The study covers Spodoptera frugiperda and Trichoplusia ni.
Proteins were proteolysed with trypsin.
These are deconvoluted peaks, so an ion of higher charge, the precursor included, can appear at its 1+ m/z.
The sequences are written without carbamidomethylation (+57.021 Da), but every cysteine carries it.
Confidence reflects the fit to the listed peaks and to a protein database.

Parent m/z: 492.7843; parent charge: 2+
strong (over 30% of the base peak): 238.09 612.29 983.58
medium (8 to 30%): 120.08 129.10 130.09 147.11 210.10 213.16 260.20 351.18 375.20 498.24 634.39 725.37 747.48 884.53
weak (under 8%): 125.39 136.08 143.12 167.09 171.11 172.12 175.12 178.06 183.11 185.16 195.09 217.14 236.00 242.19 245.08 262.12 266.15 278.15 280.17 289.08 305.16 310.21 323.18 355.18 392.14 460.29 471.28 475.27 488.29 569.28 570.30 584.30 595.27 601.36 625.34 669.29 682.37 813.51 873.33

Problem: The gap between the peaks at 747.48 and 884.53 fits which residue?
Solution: Gap 137.05: histidine (H), residue mass 137.06.

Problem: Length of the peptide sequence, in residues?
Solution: A total of 8 residues.

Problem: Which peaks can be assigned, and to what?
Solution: 147.11 = y1 +K; 260.20 = y2 +L; 634.39 = y5 +FNI; 747.48 = y6 +I; 884.53 = y7 +H; 238.09 = b2 +(+43.01)-GH; 351.18 = b3 +I; 498.24 = b4 +F; 612.29 = b5 +N; 725.37 = b6 +I; 129.10 = y1-H2O; 130.09 = y1-NH3; 595.27 = b5-NH3; 210.10 = a2; 323.18 = a3; 584.30 = a5; 262.12 = int(FN); 375.20 = int(IFN); 488.29 = int(IFNI); 120.08 = F immonium

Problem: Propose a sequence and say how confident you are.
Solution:
1. (+43.01)-GHIFNILK	probable

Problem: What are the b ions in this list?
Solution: b2, b3, b4, b5 and b6.